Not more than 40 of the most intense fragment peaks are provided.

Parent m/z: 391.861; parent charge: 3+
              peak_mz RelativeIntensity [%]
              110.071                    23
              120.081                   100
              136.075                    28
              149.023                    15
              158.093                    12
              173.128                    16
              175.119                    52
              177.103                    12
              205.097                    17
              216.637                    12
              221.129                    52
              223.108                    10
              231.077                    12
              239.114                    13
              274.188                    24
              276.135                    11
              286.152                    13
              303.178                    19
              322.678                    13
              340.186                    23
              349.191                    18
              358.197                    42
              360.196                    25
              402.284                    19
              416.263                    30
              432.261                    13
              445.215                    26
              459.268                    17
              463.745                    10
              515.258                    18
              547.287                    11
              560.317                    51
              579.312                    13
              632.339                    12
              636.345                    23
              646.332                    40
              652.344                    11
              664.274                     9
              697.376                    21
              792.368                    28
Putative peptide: NGIPC[Carbamidomethyl]DDVRK
Confidence in the match: high, 90%
Elemental formula: C47H80N16O17S; Calculated monoisotopic mass: 1172.5608 Da; Share of listed intensity explained: 9%; Protein's organism: Mycobacterium tuberculosis; Neutral mass: 1172.561 Da; Residues whose order the peaks leave open: N1-I3, V8-K10
Ion assignments: y3 402.28, y7++ 445.22, y5 632.34, y6 792.37

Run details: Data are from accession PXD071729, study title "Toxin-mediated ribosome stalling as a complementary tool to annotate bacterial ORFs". Organism of origin: Mycobacterium tuberculosis H37Rv. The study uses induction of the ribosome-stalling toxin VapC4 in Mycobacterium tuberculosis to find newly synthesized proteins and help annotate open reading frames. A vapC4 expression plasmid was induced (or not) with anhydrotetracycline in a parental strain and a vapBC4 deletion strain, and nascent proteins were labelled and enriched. Enzyme: trypsin. The instrument used was Orbitrap Eclipse.